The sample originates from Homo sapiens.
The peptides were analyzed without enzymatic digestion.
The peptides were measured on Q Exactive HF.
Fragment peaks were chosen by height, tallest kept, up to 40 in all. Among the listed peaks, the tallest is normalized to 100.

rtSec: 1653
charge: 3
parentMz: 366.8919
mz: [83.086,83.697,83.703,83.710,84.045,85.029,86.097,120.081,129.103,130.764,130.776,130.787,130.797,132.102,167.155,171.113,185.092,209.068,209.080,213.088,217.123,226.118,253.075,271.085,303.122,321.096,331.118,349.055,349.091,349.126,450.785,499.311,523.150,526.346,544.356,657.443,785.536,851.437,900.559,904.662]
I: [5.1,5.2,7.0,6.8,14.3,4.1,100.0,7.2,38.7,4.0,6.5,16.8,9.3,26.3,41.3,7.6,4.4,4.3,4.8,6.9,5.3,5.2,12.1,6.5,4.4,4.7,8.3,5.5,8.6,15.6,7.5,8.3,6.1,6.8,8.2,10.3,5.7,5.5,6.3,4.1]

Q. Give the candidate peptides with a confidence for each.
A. TPDKLRQKL (almost certain)

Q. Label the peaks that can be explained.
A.
84.045: Imm-Q-NH3
86.097: Imm-L/I
132.102: y1
171.113: a2
450.785: y7++
499.311: y8++
526.346: y4-H2O
544.356: y4
657.443: y5
785.536: y6
900.559: y7

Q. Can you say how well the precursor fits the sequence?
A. Calculation gives m/z 366.8925, hence an error of -1.7 ppm.